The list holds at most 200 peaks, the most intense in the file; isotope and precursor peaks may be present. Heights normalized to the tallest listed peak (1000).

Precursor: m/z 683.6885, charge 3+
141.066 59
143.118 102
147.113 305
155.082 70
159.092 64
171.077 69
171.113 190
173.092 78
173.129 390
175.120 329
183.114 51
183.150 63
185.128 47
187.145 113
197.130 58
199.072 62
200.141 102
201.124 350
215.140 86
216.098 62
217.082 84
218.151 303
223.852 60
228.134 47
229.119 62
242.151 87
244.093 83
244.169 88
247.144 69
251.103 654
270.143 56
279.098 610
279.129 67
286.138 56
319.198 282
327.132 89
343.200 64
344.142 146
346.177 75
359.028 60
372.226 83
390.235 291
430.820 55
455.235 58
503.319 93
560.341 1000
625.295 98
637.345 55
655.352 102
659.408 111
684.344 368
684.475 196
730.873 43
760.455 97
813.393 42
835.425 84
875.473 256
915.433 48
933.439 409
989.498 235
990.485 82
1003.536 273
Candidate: KYYTVYDLGADTVGIATAK - 0.99
Modified residues: none | Precursor mass error: -1.4 ppm | Share of listed intensity explained: 67% | Cleavages seen: 13 of 18 | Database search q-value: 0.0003 | Protein: Peptidase A1 domain-containing protein (SMACR_03712, A0A8S8ZYK3) | Organism: Sordaria macrospora | Order not fixed by the main ion series: K1-Y3, T4-V5, Y6-D7, G9-A10
Peak identities:
- 147.113: y1
- 218.151: y2
- 319.198: y3
- 390.235: y4
- 503.319: y5
- 560.341: y6
- 659.408: y7
- 760.455: y8
- 875.473: y9
- 1003.536: y11
- 455.235: b3
- 655.352: b5
- 933.439: b7
- 200.141: y2-H2O
- 201.124: y2-NH3
- 372.226: y4-H2O
- 637.345: b5-H2O
- 915.433: b7-H2O
- 143.118: internal LG-CO
- 155.082: internal AT-H2O
- 171.113: internal LG
- 173.092: internal AT
- 185.128: internal IA
- 199.072: internal DT-H2O
- 217.082: internal DT
- 229.119: internal DL
- 242.151: internal LGA
- 244.093: internal GAD
- 251.103: internal YD-CO
- 279.098: internal YD
- 286.138: internal DLG
- 327.132: internal YY
- 343.200: internal GIAT

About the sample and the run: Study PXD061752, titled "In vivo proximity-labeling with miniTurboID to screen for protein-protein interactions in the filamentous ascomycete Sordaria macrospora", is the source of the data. The sample material stems from Sordaria macrospora. Proximity labeling (BioID) with a smaller miniTurboID biotin ligase was tested in the filamentous fungus Sordaria macrospora, using the STRIPAK interactor SCI1 as bait. Strains expressing SCI1-TurboID, SCI1-miniTurboID (complementing a sci1 deletion) or free TurboID (control) were grown in three biological replicates, and biotinylated proteins were enriched and identified by label-free LC-MS. Experimental condition: material: mycelium, biotin affinity-enriched proteins; medium: Biomalt maize medium. The peptides result from digestion with trypsin. MS used: Q Exactive HF. The peak lists were processed by MaxQuant, which moves fragments of known charge to their 1+ m/z.